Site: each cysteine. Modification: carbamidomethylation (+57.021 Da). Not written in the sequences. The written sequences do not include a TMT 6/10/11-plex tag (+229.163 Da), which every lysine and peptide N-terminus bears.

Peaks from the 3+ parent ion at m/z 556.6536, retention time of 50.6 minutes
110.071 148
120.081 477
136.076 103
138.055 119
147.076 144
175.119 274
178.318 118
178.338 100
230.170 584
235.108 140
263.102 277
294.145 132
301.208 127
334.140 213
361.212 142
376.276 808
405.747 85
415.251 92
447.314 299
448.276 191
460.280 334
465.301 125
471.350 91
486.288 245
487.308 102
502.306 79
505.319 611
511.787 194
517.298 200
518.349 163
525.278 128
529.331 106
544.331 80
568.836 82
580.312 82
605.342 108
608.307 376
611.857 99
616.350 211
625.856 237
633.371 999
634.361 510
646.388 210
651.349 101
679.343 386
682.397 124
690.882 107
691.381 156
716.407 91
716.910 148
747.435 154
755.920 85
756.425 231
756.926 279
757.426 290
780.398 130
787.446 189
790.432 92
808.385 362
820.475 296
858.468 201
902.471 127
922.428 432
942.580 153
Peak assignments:
175.119  y1+ +R
646.388  y6+
858.468  y8+ +PD
361.212  b1+ +M
460.280  b2+ +V
405.747  b5++ +PPR
511.787  b7++ +PD
690.882  b11++
529.331  a3+
230.170  whole tag
691.381  b11++ 13C
Leading candidate: MVPPRPDSLTGLR, probability 90%
Mods: only the fixed ones | Chemical formula: C70[13C]4H127N20[15N]O20S | Calculated monoisotopic mass: 1666.9392 Da | Precursor mass error: -0.1 ppm | Share of listed intensity explained: 17% | Protein: Plakophilin-4 (PKP4, Q99569) | Residues: 375-387 | Organism: Homo sapiens | Measured neutral mass: 1666.939 Da

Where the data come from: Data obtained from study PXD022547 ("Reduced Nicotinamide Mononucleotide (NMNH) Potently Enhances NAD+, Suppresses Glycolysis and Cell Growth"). Source organism: Homo sapiens. Sample conditions: material: cultured cells. Peptides were produced with trypsin as the protease. MS2 spectra: HCD, acquired on Orbitrap Fusion Lumos.